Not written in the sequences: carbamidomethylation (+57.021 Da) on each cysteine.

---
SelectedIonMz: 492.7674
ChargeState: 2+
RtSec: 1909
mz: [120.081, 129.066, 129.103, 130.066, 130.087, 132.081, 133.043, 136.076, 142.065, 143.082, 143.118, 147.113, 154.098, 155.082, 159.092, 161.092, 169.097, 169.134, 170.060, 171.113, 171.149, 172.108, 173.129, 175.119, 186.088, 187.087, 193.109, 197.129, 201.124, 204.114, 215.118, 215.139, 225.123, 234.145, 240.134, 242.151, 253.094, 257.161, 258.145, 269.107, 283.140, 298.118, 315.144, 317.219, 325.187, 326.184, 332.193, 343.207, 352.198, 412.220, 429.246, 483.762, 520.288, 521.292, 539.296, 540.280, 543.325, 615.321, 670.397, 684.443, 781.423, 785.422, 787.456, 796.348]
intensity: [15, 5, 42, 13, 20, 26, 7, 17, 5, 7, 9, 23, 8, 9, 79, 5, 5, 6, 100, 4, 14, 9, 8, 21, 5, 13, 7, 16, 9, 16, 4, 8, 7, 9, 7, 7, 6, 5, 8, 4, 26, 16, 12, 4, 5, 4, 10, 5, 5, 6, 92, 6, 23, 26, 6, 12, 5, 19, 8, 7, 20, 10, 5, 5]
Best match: WQIQPGQK
Confidence: 0.99
PTMs: none
Chemical formula: C45H69N13O12
Theoretical neutral mass: 983.5189 Da
Share of listed intensity explained: 41%
Neutral mass: 983.520 Da
Assigned peaks: 129.103 [y1-H2O+] | 130.087 [y1-NH3+] | 147.113 [y1+] | 159.092 [imm. W] | 257.161 [y2-H2O+] | 258.145 [y2-NH3+] | 283.140 [int QPG] | 298.118 [b2-NH3+] | 315.144 [b2+] | 332.193 [y3+] | 412.220 [y4-NH3+] | 429.246 [y4+] | 483.762 [precursor-H2O++] | 540.280 [y5-NH3+] | 781.423 [y7-NH3+]

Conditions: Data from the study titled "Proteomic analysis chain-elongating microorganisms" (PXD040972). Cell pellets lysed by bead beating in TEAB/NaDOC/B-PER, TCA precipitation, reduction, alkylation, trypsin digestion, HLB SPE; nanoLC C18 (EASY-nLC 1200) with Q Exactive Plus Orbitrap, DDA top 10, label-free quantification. The sample: organism: Clostridium kluyveri-dominated enrichment culture; material: cell pellet; medium: mineral medium. The digest was prepared with trypsin. MS2 fragmentation method: HCD.